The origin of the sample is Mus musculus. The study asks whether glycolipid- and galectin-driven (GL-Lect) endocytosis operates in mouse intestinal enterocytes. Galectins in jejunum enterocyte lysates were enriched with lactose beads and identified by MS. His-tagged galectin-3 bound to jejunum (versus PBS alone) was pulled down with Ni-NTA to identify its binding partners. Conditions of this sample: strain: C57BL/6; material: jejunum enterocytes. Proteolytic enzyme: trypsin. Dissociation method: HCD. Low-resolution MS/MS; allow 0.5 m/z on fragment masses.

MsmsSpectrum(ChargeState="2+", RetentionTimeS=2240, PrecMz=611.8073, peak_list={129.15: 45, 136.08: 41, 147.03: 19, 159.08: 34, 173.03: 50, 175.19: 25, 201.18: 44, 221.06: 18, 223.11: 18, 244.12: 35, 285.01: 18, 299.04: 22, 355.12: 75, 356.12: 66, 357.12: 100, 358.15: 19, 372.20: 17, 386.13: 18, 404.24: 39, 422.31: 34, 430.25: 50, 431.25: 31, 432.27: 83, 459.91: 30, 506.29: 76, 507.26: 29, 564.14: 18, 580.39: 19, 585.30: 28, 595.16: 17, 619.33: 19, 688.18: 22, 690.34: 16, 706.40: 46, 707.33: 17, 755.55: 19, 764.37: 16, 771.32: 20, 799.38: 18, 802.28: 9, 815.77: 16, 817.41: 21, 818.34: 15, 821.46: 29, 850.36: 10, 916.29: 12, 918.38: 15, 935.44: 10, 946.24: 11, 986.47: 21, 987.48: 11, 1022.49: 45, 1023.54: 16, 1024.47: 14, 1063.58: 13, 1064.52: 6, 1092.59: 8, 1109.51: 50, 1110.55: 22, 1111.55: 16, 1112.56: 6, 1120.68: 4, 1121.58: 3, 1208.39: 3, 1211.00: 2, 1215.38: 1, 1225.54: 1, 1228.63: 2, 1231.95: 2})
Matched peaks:
| m/z | ion |
|---|---|
| 175.19 | y1 |
| 506.29 | y4 |
| 619.33 | y5 |
| 706.40 | y6 |
| 821.46 | y7 |
| 935.44 | y8 |
| 1022.49 | y9 |
| 1109.51 | y10 |
| 201.18 | b2 |
| 173.03 | a2 |
| 507.26 | y4 M+1 |
| 707.33 | y6 M+1 |
| 1023.54 | y9 M+1 |
| 1110.55 | y10 M+1 |
Matches: {"ISSNDSLPSFR": "99%"}
Modifications: none; Chemical formula: C52H83N15O19; Calculated mass: 1221.5990 Da; Mass error: +0.9 ppm; Share of listed intensity explained: 28%; Cleavages seen: 8 of 10; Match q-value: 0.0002